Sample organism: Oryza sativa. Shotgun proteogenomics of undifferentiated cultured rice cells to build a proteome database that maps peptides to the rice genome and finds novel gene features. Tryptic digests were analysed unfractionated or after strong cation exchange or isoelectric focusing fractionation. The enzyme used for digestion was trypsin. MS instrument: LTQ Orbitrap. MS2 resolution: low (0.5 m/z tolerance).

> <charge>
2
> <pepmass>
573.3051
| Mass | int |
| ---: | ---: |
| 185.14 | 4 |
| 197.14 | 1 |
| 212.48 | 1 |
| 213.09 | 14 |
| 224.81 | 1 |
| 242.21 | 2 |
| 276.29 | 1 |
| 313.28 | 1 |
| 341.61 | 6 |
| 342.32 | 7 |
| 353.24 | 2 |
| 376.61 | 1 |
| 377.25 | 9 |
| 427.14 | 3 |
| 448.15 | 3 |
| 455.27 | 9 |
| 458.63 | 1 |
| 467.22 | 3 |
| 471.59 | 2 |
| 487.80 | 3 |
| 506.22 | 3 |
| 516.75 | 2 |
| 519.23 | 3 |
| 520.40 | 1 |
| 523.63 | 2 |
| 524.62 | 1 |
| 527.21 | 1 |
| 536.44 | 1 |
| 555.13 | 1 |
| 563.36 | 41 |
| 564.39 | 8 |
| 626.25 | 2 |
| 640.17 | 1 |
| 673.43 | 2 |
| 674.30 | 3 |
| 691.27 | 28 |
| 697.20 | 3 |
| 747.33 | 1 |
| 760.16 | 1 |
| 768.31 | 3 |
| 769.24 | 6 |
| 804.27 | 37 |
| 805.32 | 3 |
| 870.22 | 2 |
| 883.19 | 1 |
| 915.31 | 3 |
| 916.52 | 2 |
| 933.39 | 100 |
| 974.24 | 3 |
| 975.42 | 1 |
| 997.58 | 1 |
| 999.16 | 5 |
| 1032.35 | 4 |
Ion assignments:
  185.14 a(2)+
  213.09 b(2)+
  342.32 b(3)+
  377.25 y(3)+
  427.14 a(4)+
  455.27 b(4)+
  467.22 y(8)++
  506.22 y(4)+
  563.36 y(5)+
  673.43 y(6)-H2O+
  674.30 y(6)-NH3+
  691.27 y(6)+
  769.24 b(7)+
  804.27 y(7)+
  805.32 y(7)+ M+1
  915.31 y(8)-H2O+
  933.39 y(8)+
  1032.35 y(9)+
Best candidate: IVEIQGETEK
Conf.: secure, 99%
PTMs: none
Molecular formula: C49H84N12O19
Precursor mass error: -1.7 ppm
Backbone bonds with an ion: 7 of 9
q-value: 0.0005
Protein's organism: Oryza sativa
Observed mass: 1144.596 Da